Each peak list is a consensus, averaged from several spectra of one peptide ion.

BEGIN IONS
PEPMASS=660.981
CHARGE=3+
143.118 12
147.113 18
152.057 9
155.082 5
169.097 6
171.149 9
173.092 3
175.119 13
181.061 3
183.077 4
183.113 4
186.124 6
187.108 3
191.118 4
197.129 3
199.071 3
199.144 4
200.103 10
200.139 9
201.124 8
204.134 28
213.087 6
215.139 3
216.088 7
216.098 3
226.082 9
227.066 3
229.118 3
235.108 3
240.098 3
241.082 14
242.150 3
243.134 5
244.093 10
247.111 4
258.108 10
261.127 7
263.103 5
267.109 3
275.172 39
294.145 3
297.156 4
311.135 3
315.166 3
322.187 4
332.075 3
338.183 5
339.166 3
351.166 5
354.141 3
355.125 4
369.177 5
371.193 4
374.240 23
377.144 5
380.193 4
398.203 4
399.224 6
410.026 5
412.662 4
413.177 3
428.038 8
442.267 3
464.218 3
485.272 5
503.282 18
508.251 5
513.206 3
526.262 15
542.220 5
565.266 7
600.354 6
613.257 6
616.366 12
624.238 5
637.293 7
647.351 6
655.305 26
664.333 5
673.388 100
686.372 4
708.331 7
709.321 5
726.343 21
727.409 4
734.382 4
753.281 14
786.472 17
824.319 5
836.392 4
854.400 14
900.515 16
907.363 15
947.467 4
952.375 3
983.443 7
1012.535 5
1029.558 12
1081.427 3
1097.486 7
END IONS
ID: IGGST(ph)QEAQENIGLEVAGK (more likely than not, 65%); IGGS(ph)TQEAQENIGLEVAGK (less likely, 35%)
Too few site-determining ions to place the modification firmly.
Organism: Escherichia coli
Explained peaks (first sequence):
143.12 → a2
147.11 → y1
186.12 → y2-H2O
187.11 → y2-NH3
200.10 → AQ internal
200.14 → a3
201.12 → EV-CO internal
204.13 → y2
215.14 → LE-CO internal
216.10 → EN-CO internal
226.08 → EN-H2O internal
229.12 → EV internal
240.10 → QE-H2O internal
243.13 → LE internal
244.09 → EN internal
258.11 → QE internal
275.17 → y3
297.16 → b4-H2O
315.17 → b4
374.24 → y4
398.20 → b5-H3PO4
399.22 → GLEV internal
485.27 → y5-H2O
503.28 → y5
526.26 → b6-H3PO4
616.37 → y6
624.24 → b6
655.31 → parent-NH3(3+)
673.39 → y7
726.34 → b8-H3PO4
734.38 → y14-H2O(2+)
753.28 → b7
786.47 → y8
824.32 → b8
854.40 → b9-H3PO4
900.52 → y9
952.38 → b9
983.44 → b10-H3PO4
1012.54 → y10-NH3
1029.56 → y10
1081.43 → b10
1097.49 → b11-H3PO4

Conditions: The sample was obtained from Escherichia coli. Peptides were fragmented with HCD.